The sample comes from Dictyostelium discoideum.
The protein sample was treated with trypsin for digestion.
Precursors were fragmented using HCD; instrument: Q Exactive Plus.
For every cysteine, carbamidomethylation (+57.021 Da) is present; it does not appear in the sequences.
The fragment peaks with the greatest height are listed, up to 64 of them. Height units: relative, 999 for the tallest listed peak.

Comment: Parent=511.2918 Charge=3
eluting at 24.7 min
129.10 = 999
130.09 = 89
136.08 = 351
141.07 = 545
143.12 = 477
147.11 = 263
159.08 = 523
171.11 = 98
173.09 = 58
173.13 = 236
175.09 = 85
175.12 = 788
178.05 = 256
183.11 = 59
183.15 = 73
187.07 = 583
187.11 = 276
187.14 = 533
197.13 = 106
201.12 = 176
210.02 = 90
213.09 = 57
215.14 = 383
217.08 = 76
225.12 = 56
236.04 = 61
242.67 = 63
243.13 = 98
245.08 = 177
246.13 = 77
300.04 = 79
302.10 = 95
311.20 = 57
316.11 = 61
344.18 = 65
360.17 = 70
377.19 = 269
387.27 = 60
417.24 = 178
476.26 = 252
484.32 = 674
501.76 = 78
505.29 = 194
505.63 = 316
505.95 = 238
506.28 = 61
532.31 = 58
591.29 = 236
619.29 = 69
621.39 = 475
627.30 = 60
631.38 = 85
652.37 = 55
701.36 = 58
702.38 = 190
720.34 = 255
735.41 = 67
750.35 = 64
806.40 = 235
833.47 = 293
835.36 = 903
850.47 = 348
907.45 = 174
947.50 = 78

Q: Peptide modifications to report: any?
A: No, none to report.

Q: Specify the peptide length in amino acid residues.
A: 13 amino acid residues.

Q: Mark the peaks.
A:
m/z 175.12: y1 +R
m/z 387.27: y3 +IV
m/z 484.32: y4 +P
m/z 242.67: y4++
m/z 621.39: y5 +H
m/z 311.20: y5++
m/z 833.47: y7 +PD
m/z 417.24: y7++
m/z 947.50: y8 +N
m/z 702.38: y12++
m/z 505.29: precursor-H2O+++
m/z 344.18: internal TLE
m/z 505.63: precursor-H2O+++ M+1

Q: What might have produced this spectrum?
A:
1. KTLELNPDHPIVR [99%]

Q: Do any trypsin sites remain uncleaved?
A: 1, after K1.

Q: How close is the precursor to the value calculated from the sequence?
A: The calculated m/z equals 511.2912; accordingly, the error equals +1.1 ppm.

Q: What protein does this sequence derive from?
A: Heat shock cognate 90 kDa protein (hspD, P54651), residues 600 to 612.

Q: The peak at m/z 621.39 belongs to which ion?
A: Peak at m/z 621.39, assigned y5: the last 5 residues (HPIVR), charge 1+.